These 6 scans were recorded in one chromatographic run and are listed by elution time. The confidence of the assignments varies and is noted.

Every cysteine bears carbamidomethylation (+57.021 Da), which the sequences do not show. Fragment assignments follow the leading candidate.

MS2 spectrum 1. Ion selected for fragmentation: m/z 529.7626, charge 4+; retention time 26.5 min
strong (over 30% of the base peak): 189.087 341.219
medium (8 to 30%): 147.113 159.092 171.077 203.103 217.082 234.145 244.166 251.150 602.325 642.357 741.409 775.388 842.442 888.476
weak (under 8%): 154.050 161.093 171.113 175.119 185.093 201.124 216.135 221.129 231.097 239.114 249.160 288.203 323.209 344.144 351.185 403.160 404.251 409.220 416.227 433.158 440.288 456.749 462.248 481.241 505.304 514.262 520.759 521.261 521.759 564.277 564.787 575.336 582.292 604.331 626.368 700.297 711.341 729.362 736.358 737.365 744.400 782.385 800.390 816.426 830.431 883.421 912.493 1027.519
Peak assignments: 147.113 y1 +K, 234.145 y2 +S, 404.251 y4 +AV, 505.304 y5 +T, 642.357 y6 +H, 912.493 y9 +GNV, 456.749 y9^2, 1027.519 y10 +D, 514.262 y10^2, 564.787 y11^2 +T, 231.097 b2 +TE, 481.241 b4 +LH, 582.292 b5 +T, 729.362 b6 +F, 800.390 b7 +A, 216.135 y2-H2O, 564.277 b5-H2O, 711.341 b6-H2O, 782.385 b7-H2O, 203.103 a2, 409.220 int. VHTA
Leading candidate: TELHTFATSTDGNVHTAVSK
Conf.: confident
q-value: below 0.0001
Neutral mass: 2115.021 Da

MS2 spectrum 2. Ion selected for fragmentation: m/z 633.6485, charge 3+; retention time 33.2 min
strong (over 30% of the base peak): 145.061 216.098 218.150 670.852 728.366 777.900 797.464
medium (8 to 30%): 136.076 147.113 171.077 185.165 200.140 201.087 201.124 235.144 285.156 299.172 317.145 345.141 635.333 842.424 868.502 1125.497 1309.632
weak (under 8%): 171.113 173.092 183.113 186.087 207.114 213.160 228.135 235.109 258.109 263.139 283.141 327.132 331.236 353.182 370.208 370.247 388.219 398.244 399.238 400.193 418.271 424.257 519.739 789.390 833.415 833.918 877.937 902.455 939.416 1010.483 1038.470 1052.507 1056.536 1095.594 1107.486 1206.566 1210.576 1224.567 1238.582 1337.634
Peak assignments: 147.113 y1 +K, 218.150 y2 +A, 331.236 y3 +I, 418.271 y4 +S, 1056.536 y10, 635.333 y12^2 +GR, 670.852 y13^2 +A, 728.366 y14^2 +D, 777.900 y15^2 +V, 842.424 y16^2 +E, 877.937 y17^2 +A, 145.061 b2 +SG, 216.098 b3 +A, 345.141 b4 +E, 200.140 y2-H2O, 201.124 y2-NH3, 833.415 y16-H2O^2, 327.132 b4-H2O, 317.145 a4, 173.092 int. AE-CO, 201.087 int. AE, 207.114 int. YA-CO, 235.109 int. YA, 258.109 int. GAE, 400.193 int. DAGR, 136.076 immonium Y, 833.918 y16-H2O^2 M+1
Leading candidate: SGAEVDAGRPGSYYASIAK
Conf.: confident
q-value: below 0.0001
Neutral mass: 1897.924 Da

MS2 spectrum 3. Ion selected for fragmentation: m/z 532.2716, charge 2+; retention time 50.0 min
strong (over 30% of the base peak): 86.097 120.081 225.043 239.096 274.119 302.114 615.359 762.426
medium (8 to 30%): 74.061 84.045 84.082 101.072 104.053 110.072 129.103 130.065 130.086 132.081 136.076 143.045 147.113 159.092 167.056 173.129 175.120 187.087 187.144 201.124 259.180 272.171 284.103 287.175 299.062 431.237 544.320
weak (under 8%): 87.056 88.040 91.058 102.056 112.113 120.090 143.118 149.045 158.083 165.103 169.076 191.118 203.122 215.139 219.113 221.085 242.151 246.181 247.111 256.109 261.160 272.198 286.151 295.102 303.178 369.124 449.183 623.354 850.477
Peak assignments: 175.120 y1 +R, 303.178 y2 +Q, 431.237 y3 +Q, 544.320 y4 +I, 615.359 y5 +A, 762.426 y6 +F, 302.114 b2 +DW, 449.183 b3 +F, 286.151 y2-NH3, 284.103 b2-H2O, 88.040 a1, 274.119 a2, 191.118 int. FA-CO, 219.113 int. FA, 242.151 int. IQ, 84.045 immonium Q-NH3, 86.097 immonium L/I, 101.072 immonium Q, 120.081 immonium F, 159.092 immonium W
Leading candidate: DWFAIQQR
Conf.: confident
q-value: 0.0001
Neutral mass: 1062.529 Da

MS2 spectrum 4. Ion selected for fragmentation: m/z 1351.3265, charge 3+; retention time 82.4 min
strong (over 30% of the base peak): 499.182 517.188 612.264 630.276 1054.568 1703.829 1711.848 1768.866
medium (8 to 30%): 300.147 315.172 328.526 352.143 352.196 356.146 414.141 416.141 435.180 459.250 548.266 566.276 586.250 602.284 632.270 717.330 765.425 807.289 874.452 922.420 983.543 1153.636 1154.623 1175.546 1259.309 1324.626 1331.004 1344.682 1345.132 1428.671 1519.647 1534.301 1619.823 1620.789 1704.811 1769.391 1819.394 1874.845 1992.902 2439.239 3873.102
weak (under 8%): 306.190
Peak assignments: 765.425 y6, 983.543 y8 +AF, 1054.568 y9 +A, 1153.636 y10 +V, 1619.823 y14, 1711.848 y30^2, 416.141 b3 +M[+15.9949]MH, 517.188 b4 +T, 630.276 b5 +I, 352.143 b3-CH4SO, 499.182 b4-H2O, 566.276 b5-CH4SO, 612.264 b5-H2O, 352.196 int. HTI, 356.146 int. PEE
Leading candidate: M[+15.9949]MHTIPEEPVLAHIVSQMENESNQHVAAFTYNVLR
Conf.: possible
Not ruled out: MM[+15.9949]HTIPEEPVLAHIVSQMENESNQHVAAFTYNVLR, unlikely
The doubt is over which residue is modified.
Neutral mass: 4050.958 Da

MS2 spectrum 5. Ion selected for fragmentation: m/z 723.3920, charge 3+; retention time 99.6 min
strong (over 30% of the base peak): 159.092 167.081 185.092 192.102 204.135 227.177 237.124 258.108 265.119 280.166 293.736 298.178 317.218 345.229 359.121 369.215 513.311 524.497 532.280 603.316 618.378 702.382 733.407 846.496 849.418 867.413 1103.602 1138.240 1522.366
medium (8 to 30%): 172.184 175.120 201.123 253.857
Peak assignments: 204.135 y2 +GK, 317.218 y3 +L, 618.378 y6 +STI, 733.407 y7 +D, 846.496 y8 +L, 1103.602 y10 +QE, 265.119 b2 +YT, 867.413 b8, 849.418 b8-H2O, 237.124 a2, 167.081 int. PS-H2O, 185.092 int. PS, 201.123 int. SL, 227.177 int. IL, 258.108 int. QE, 280.166 int. PSL-H2O, 298.178 int. PSL, 369.215 int. PSLA, 532.280 int. PSLAY, 603.316 int. PSLAYA
Leading candidate: YTPSLAYAVVQELDSTILGK
Conf.: probable
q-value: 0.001
Neutral mass: 2167.154 Da

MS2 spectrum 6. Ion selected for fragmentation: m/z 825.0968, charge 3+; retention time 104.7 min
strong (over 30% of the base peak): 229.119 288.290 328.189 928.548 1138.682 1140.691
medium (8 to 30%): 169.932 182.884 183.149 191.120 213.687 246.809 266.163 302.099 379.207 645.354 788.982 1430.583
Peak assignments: 645.354 y5, 928.548 y8 +AVL, 1138.682 y10 +PI, 229.119 b2 +[+42.0106]-SV, 328.189 b3 +V, 302.099 int. DDA
Leading candidate: [+42.0106]-SVVEEATDDALYPIAVLIDELR
Conf.: possible
Neutral mass: 2472.269 Da

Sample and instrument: The peptides result from digestion with trypsin. Peptide fragmentation: HCD.